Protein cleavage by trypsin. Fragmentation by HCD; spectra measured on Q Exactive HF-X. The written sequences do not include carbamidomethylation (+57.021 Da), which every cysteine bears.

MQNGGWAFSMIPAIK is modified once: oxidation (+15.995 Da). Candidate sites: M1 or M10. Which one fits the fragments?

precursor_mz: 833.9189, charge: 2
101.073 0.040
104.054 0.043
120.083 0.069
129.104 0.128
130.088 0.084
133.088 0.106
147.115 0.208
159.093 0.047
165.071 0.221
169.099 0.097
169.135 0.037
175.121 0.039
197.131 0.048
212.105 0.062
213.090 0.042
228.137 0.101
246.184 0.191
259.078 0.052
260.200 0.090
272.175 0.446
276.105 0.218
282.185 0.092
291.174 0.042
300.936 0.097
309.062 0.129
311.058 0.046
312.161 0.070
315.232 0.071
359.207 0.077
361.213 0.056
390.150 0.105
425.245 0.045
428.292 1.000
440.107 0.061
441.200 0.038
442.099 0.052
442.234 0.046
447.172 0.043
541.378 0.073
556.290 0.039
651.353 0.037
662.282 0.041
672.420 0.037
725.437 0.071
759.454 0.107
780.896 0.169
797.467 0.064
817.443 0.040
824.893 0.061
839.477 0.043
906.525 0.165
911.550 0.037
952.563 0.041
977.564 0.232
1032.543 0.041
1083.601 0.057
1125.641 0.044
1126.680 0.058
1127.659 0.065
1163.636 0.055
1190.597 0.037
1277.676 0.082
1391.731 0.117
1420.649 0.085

Localization to M1 is in line with b_2 at 276.105, y_8 at 906.525 and y_9 at 977.564; localization to M10 is not. So it is M1: M(ox)QNGGWAFSMIPAIK.

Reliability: 0.99
Ion assignments: [(101.073, "imm Q"), (104.054, "imm M"), (120.083, "imm F"), (129.104, "y_1-H2O"), (130.088, "y_1-NH3"), (147.115, "y_1"), (159.093, "imm W"), (169.099, "internal PA"), (212.105, "b_2-CH4SO"), (259.078, "b_2-NH3"), (260.200, "y_2"), (276.105, "b_2"), (282.185, "internal IPA"), (390.150, "b_3"), (428.292, "y_4"), (447.172, "b_4"), (541.378, "y_5"), (672.420, "y_6"), (759.454, "y_7"), (906.525, "y_8"), (977.564, "y_9"), (1163.636, "y_10"), (1391.731, "y_13")]